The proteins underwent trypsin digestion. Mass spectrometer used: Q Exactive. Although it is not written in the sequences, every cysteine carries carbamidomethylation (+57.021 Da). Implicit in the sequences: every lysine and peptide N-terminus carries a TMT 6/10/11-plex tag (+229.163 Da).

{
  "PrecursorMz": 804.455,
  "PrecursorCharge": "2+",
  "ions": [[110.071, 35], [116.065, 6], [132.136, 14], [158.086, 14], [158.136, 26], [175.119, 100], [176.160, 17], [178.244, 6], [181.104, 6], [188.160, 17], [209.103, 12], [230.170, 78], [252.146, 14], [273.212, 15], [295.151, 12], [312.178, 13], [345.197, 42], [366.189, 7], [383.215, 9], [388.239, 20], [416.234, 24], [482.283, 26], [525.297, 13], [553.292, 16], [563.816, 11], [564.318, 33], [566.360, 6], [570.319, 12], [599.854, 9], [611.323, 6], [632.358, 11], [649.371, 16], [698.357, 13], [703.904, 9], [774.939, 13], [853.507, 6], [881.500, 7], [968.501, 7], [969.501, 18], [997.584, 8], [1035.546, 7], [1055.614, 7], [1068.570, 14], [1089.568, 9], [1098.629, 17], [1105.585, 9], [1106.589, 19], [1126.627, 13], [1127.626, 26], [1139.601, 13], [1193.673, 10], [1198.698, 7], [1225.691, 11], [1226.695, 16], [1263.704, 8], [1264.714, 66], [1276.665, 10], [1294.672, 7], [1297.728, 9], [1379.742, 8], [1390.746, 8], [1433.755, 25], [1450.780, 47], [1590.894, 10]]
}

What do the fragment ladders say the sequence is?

For the precursor at m/z 804.455 in charge state 2+, the neutral mass is 1606.895 Da.

We read the y series from the C-terminus, starting from water plus a proton (19.018):
y1 175.119: +156.101 = R
y2 312.178: +137.059 = H
y3 383.215: +71.037 = A
y4 482.283: +99.068 = V
y5 611.323: +129.040 = E
y6 698.357: +87.034 = S
y7 1055.614: +357.257 = K(+229.16)
y9 1263.704: +208.090 = perhaps A + H (order unknown)
Gap between the last y ion and the whole peptide (MH+): 344.20 = D with the terminal +229.16

b series, N-terminal residue first, counted from a proton (1.007):
b1 345.197: +344.190 = D with the terminal +229.16
b2 416.234: +71.037 = A
b3 553.292: +137.058 = H
b5 997.584: +444.292 = perhaps K(+229.16) + S (order unknown)
b6 1126.627: +129.043 = E
b7 1225.691: +99.064 = V
Subtract the last b ion from the whole peptide (MH+, less water): 364.20 = an unread stretch

The match is the peptide DAHKSEVAHR. Its calculated mass is 1606.895 Da.

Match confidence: confident, 99%
Fragment annotation: 175.12 [y1+], 312.18 [y2+], 383.22 [y3+], 482.28 [y4+], 611.32 [y5+], 698.36 [y6+], 1055.61 [y7+], 1263.70 [y9+], 632.36 [y9++], 345.20 [b1+], 416.23 [b2+], 553.29 [b3+], 997.58 [b5+], 1126.63 [b6+], 563.82 [b6++], 1225.69 [b7+], 295.15 [y2-NH3+], 366.19 [y3-NH3+], 388.24 [a2+], 525.30 [a3+], 1098.63 [a6+], 566.36 [int AHK], 110.07 [imm H], 230.17 [cleaved tag], 1226.70 [b7+ isotope]